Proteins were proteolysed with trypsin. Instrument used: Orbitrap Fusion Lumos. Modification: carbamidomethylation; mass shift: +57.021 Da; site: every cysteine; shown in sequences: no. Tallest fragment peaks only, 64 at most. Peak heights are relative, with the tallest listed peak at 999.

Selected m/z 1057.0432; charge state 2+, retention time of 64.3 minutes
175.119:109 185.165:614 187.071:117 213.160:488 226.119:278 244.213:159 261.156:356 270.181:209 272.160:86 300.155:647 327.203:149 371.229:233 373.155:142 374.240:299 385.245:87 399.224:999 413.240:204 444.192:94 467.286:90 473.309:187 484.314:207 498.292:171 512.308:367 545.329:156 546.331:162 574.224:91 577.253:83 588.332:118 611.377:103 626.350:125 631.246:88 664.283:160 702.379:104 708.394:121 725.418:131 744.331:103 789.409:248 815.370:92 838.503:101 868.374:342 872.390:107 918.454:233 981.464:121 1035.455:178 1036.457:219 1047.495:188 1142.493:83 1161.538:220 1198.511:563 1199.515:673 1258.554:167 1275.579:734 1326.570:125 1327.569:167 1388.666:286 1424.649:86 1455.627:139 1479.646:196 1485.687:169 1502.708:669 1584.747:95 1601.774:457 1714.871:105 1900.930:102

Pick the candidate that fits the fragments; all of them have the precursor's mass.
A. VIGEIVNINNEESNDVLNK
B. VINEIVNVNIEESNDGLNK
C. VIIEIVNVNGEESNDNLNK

A, sequence VIGEIVNINNEESNDVLNK.

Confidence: 0.99
Matched peaks:
185.165: a2
187.071: int. GE
213.160: b2
261.156: y2
270.181: b3
300.155: int. IGE
327.203: int. IVN
371.229: a4
374.240: y3
399.224: b4
413.240: int. IGEI
473.309: y4
484.314: a5
512.308: b5
588.332: y5
611.377: b6
702.379: y6
708.394: b7-NH3
725.418: b7
789.409: y7
838.503: b8
918.454: y8
1047.495: y9
1161.538: y10
1258.554: y11-NH3
1275.579: y11
1388.666: y12
1485.687: y13-NH3
1502.708: y13
1584.747: y14-NH3
1601.774: y14
1714.871: y15
1900.930: y17